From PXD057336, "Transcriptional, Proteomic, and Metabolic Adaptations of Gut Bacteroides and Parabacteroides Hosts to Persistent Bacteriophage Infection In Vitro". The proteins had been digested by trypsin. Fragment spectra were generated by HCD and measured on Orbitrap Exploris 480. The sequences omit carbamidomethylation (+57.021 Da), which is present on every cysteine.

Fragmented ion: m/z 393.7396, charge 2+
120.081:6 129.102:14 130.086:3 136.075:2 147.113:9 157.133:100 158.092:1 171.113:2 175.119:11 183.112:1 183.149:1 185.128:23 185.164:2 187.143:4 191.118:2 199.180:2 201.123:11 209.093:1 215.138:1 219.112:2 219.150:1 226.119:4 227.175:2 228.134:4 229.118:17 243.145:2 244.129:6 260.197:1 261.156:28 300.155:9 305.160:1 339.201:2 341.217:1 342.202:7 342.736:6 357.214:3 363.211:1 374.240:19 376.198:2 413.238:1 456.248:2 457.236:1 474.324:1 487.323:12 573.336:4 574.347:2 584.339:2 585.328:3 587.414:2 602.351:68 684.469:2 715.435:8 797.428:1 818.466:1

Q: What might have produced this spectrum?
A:
* ALDILNK [firm]

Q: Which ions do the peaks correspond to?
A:
y1+	147.113
y2+	261.156
y3+	374.240
y4+	487.323
y5+	602.351
y6+	715.435
b2+	185.128
b3+	300.155
b4+	413.238
y1-H2O+	129.102
y1-NH3+	130.086
y2-H2O+	243.145
y2-NH3+	244.129
y3-NH3+	357.214
y5-H2O+	584.339
y5-NH3+	585.328
a2+	157.133
IL-CO internal	199.180
LD-CO internal	201.123
IL internal	227.175
LN internal	228.134
LD internal	229.118
ILN internal	341.217
LDI internal	342.202
DILN internal	456.248

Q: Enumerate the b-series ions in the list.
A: b2, b3 and b4.

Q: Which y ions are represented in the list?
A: y1, y2, y3, y4, y5 and y6.

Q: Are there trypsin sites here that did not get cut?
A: No missed cleavages.